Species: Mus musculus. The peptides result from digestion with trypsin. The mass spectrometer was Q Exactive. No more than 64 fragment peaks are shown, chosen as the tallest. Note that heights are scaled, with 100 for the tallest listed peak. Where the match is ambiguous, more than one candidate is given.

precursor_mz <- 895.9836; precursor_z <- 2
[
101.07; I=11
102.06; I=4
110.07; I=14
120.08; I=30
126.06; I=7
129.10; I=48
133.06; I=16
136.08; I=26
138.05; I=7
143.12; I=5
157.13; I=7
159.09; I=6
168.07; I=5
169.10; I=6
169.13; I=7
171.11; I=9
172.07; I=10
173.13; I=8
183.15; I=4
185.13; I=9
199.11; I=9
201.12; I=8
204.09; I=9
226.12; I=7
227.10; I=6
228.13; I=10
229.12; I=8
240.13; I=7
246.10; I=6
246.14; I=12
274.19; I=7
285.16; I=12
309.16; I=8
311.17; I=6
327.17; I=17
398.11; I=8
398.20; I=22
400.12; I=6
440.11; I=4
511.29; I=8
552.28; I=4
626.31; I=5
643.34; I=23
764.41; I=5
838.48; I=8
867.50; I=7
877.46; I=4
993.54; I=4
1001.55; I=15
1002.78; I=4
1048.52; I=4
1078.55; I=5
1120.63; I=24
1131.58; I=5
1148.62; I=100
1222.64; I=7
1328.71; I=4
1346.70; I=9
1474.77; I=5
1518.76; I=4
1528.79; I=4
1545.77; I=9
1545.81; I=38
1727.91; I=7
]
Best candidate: GNLANVIRYFPTQALN
Probability: 99%
Modifications: none
Elemental formula: C81H127N23O23
Calculated monoisotopic mass: 1789.9475 Da
Mass error: +2.9 ppm
Share of listed intensity explained: 66%
Neutral mass: 1789.953 Da
Ions assigned: 101.07: Imm-Q | 120.08: Imm-F | 133.06: y(1) | 136.08: Imm-Y | 157.13: internal LA-CO | 171.11: internal PT-CO | 172.07: b(2) | 185.13: internal LA | 199.11: internal PT | 228.13: y(2)-H2O | 229.12: y(2)-NH3 | 246.14: y(2) | 285.16: b(3) | 309.16: internal PTQ-H2O | 327.17: internal PTQ | 398.20: internal PTQA | 511.29: internal PTQAL | 552.28: b(6)-NH3 | 626.31: y(6)-NH3 | 643.34: y(6) | 764.41: b(14)-H2O^2 | 838.48: b(8) | 1001.55: b(9) | 1120.63: a(10) | 1131.58: b(10)-NH3 | 1148.62: b(10) | 1222.64: y(10) | 1328.71: b(12)-H2O | 1346.70: b(12) | 1474.77: b(13) | 1528.79: b(14)-NH3 | 1545.81: b(14)